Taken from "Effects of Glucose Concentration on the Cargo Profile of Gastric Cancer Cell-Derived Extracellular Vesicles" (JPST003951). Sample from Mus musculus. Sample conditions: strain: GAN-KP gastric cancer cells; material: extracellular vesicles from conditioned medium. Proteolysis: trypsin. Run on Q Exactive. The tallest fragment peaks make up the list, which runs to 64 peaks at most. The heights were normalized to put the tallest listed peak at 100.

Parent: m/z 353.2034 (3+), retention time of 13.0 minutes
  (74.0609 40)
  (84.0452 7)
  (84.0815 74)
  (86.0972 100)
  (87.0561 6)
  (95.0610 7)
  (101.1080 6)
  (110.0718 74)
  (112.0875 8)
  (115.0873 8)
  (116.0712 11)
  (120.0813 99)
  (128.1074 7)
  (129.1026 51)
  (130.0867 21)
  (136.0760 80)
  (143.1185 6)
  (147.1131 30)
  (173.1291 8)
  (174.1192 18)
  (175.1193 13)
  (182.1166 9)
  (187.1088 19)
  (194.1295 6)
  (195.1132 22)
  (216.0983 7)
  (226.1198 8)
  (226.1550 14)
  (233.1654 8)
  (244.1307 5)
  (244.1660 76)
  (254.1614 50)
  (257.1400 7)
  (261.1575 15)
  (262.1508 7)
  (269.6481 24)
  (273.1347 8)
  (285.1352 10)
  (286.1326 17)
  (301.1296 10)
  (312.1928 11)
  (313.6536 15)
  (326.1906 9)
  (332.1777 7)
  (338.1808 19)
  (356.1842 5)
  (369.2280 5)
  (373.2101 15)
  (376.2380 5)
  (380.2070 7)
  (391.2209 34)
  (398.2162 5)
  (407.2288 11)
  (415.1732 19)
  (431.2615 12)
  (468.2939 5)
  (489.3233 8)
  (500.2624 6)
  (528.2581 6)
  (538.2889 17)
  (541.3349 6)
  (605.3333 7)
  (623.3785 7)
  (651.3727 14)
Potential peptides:
1) RPHFLYPK | 99%
Bonds covered: 6 of 7
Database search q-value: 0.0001
Source protein: Clusterin (Clu, Q06890)
Protein positions: 214-221
Organism: Mus musculus
Order taken from the database: R1-P2
Annotated peaks:
147.1131,y1
74.0609,y1^2
244.1660,y2
407.2288,y3
254.1614,b2
391.2209,b3
538.2889,b4
269.6481,b4^2
651.3727,b5
326.1906,b5^2
129.1026,y1-H2O
130.0867,y1-NH3
226.1550,y2-H2O
373.2101,b3-H2O
187.1088,b3-H2O^2
623.3785,a5
233.1654,FL-CO internal
257.1400,HF-CO internal
261.1575,FL internal
285.1352,HF internal
398.2162,HFL internal
84.0815,imm(K-NH3)
86.0972,imm(L/I)
101.1080,imm(K)
110.0718,imm(H)
112.0875,imm(R-NH3)
120.0813,imm(F)
136.0760,imm(Y)